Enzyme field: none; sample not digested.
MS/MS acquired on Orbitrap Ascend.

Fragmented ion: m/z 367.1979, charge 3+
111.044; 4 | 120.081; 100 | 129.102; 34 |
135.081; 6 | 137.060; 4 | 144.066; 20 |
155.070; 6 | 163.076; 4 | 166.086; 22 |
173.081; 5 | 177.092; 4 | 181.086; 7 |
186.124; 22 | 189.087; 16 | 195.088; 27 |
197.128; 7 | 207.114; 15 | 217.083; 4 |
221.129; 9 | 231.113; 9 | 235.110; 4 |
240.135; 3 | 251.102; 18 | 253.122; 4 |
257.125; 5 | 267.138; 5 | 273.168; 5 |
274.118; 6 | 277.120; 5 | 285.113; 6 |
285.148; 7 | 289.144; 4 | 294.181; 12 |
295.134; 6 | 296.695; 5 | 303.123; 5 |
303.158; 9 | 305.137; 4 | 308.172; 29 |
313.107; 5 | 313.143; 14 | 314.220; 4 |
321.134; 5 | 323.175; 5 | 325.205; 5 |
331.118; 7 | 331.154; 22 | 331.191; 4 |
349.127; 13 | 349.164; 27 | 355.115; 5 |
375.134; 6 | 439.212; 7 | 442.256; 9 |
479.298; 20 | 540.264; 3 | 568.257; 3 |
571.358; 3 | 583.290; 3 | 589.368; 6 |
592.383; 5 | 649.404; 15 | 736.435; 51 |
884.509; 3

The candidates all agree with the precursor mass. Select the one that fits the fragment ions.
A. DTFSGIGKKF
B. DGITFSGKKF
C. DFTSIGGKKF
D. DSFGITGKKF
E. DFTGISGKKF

Choice A, DTFSGIGKKF. Matched b and y fragment ions: 10 for A, 3 for B, 6 for C, 3 for D and 4 for E.

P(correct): 0.99
Fragment annotation: Imm-F (120.081), y1 (166.086), a2 (189.087), b2 (217.083), y2 (294.181), y5++ (296.695), GKK internal (314.220), y6++ (325.205), y8++ (442.256), y4 (479.298), y5 (592.383), y6 (649.404), y7 (736.435)